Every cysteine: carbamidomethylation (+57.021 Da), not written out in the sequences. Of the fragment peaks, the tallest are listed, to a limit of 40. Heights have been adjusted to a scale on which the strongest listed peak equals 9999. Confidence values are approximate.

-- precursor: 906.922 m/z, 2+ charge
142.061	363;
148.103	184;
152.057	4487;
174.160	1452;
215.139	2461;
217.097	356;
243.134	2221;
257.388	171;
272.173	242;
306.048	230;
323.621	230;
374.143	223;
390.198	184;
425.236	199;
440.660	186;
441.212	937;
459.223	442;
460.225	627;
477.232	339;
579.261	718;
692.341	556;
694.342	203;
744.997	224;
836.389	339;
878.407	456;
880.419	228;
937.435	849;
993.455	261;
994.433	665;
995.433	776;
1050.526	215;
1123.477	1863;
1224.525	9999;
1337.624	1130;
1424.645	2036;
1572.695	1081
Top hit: ELFSITEDGELSDETK
Reliability: probable
Mods: none | Formula: C77H121N17O33 | Calculated mass: 1811.8313 Da | Matched intensity: 20% | Bond coverage: 6 of 15 | Protein match: RRM domain-containing protein (rbm-25, H2L2D0) | Protein positions: 179-194
Peaks accounted for: 215.139 is a2; 243.134 is b2; 390.198 is b3; 459.223 is b4-H2O; 477.232 is b4; 579.261 is y5; 692.341 is y6; 878.407 is y8

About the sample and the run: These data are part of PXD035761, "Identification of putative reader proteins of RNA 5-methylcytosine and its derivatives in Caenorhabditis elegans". Organism(s): Caenorhabditis elegans. The proteins were cleaved with trypsin. Instrument: Q Exactive. Note that fragments of known charge are reported as if singly charged.